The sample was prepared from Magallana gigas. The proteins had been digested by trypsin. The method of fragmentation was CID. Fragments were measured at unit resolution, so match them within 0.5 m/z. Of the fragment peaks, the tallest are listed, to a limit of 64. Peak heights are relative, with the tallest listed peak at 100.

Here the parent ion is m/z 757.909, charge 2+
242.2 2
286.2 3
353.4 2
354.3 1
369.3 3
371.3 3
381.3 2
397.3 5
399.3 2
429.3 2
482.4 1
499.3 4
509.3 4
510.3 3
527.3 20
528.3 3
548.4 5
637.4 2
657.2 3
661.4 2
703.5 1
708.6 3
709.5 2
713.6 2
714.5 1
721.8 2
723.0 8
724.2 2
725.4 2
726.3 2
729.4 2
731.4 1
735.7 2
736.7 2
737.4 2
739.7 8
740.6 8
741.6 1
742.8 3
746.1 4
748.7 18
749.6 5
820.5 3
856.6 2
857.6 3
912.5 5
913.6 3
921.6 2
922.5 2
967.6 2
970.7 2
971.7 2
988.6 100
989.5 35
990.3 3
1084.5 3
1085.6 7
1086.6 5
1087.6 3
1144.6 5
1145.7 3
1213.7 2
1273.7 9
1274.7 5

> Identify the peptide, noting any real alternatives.
* LQEGVPETISNLSK, probability 99%

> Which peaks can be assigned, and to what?
m/z 242.2: b2
m/z 371.3: b3
m/z 499.3: a5
m/z 509.3: b5-H2O
m/z 527.3: b5
m/z 528.3: b5 iso1
m/z 548.4: y5
m/z 661.4: y6
m/z 748.7: p-H2O++
m/z 967.6: b9
m/z 988.6: y9
m/z 989.5: y9 iso1
m/z 1144.6: y11
m/z 1145.7: y11 iso1
m/z 1273.7: y12
m/z 1274.7: y12 iso1

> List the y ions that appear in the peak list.
y5, y6, y9, y11 and y12.

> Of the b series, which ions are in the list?
b2, b3, b5 and b9.

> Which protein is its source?
Phospholipid-transporting ATPase (CGI_10023758, K1QAT2), residues 735 to 748; number of other genes with the same peptide: 1.